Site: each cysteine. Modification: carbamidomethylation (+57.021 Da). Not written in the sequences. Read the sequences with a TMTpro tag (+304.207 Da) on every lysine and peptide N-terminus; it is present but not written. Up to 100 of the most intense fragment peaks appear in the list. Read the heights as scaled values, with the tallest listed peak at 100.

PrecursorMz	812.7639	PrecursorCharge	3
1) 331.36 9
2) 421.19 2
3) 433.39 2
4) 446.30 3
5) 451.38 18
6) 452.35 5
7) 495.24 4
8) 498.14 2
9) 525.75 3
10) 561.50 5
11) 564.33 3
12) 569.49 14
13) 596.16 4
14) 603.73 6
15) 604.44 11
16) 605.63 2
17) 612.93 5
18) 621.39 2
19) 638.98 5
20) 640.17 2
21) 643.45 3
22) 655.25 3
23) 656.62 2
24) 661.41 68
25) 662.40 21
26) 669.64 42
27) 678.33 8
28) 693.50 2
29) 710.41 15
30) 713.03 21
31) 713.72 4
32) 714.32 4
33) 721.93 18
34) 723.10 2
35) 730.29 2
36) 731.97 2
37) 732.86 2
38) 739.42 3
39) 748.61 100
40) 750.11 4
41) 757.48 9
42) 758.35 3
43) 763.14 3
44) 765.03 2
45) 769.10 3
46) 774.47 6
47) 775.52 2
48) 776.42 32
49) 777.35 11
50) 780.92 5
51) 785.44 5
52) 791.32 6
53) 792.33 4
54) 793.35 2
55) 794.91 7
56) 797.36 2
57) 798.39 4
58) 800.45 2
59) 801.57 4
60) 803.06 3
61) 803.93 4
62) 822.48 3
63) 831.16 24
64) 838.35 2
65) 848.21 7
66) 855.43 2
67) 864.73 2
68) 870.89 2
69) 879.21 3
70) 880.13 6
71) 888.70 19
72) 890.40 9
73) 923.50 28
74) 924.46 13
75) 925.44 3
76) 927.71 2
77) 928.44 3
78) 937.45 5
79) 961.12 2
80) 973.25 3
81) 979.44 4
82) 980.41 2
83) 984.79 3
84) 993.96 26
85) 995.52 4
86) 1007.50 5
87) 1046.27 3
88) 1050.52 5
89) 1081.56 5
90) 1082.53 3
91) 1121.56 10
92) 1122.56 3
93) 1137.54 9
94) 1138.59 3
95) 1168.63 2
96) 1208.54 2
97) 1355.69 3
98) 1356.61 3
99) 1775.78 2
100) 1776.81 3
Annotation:
451.38 → y_1 +K
564.33 → y_2 +L
661.41 → y_3 +P
331.36 → y_3^2
776.42 → y_4 +D
923.50 → y_5 +F
1081.56 → y_7 +SA
794.91 → y_12^2
621.39 → b_3 +QST
979.44 → b_6 +QVM
1050.52 → b_7 +A
1121.56 → b_8 +A
1208.54 → b_9 +S
1355.69 → b_10 +M[Oxidation]
678.33 → b_10^2
721.93 → b_11^2 +S
757.48 → b_12^2 +A
831.16 → b_13^2 +F
1775.78 → b_14 +D
888.70 → b_14^2
643.45 → y_3-H2O
669.64 → b_10-H2O^2
713.03 → b_11-H2O^2
748.61 → b_12-H2O^2
452.35 → y_1 M+1
662.40 → y_3 M+1
777.35 → y_4 M+1
924.46 → y_5 M+1
980.41 → b_6 M+1
1082.53 → y_7 M+1
1122.56 → b_8 M+1
1356.61 → b_10 M+1
Proposed sequence: QSTQVMAASM[Oxidation]SAFDPLK 0.95
Formula: C93[13C]14H176N22[15N]4O33S2 | Monoisotopic mass: 2435.2686 Da | Mass error: +0.5 ppm | From protein: Protein TFG (TFG, Q92734) | Protein's organism: Homo sapiens | Observed mass: 2435.270 Da | Order taken from the database: Q1-T3, Q4-V5

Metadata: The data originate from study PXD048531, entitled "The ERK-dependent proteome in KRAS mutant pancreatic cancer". The biological material was derived from Homo sapiens. Urea lysis, reduction/alkylation, LysC/trypsin digestion, TMTpro 16-plex labelling, high-pH RP fractionation (24 proteome fractions; Fe-NTA then TiO2 phosphoenrichment), nanoLC C18 120 min on Orbitrap Fusion Lumos, SPS-MS3 for proteome, HCD MS2 for phosphoproteome. The sample: material: cultured cells; health: pancreatic ductal adenocarcinoma (KRAS mutant); extract: total peptides (global proteome); multiplexed conditions: SCH772984 1 uM vs vehicle (DMSO), 1 h and 24 h; fraction: 15. Protease for the digest: trypsin. Tandem mass spectra were obtained on Orbitrap Fusion Lumos by means of CID fragmentation. MS2 resolution: low (0.5 m/z tolerance).